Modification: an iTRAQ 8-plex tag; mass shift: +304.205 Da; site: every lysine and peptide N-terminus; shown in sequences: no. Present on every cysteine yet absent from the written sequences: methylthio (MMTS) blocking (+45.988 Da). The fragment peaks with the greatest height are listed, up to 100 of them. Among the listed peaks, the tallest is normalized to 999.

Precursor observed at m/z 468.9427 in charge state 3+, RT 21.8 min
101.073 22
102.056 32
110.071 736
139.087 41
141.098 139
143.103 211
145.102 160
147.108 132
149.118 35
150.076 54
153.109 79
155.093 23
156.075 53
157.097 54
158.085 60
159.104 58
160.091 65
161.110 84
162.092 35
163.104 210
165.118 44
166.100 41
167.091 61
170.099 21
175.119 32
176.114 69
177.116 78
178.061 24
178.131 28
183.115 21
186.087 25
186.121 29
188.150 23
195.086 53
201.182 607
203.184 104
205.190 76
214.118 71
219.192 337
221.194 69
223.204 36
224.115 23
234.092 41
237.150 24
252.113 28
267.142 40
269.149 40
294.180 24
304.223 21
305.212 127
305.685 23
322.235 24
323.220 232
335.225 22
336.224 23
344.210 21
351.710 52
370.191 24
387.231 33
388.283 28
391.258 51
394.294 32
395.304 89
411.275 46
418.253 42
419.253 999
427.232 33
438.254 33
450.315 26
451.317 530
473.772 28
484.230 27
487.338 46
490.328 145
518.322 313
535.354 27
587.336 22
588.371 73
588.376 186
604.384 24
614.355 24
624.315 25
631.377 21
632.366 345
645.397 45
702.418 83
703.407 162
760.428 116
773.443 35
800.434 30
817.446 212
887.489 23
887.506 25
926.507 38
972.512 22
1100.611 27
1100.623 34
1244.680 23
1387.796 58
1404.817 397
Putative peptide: NVNAGGHK (almost certain)
Mods: only the fixed ones | Calculated mass: 1403.8095 Da | Mass error: -2.3 ppm
Fragment assignments:
imm. H 110.071
internal GH-CO 167.091
internal NA 186.087
internal GH 195.086
internal VN 214.118
cleaved tag 305.212
y4++ 351.710
y5++ 387.231
a1 391.258
b1 419.253
y1 451.317
a2 490.328
b2 518.322
y2 588.376
b3-H2O 614.355
b3 632.366
y3 645.397
y4 702.418
b4 703.407
b5 760.428
b6 817.446
y6 887.506
precursor 1404.817

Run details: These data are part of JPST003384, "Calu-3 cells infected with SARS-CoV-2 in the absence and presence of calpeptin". This one is from Homo sapiens. Recorded for this sample: strain: Calu-3; material: cells. For digestion, trypsin was used. Acquisition was done on TripleTOF 5600.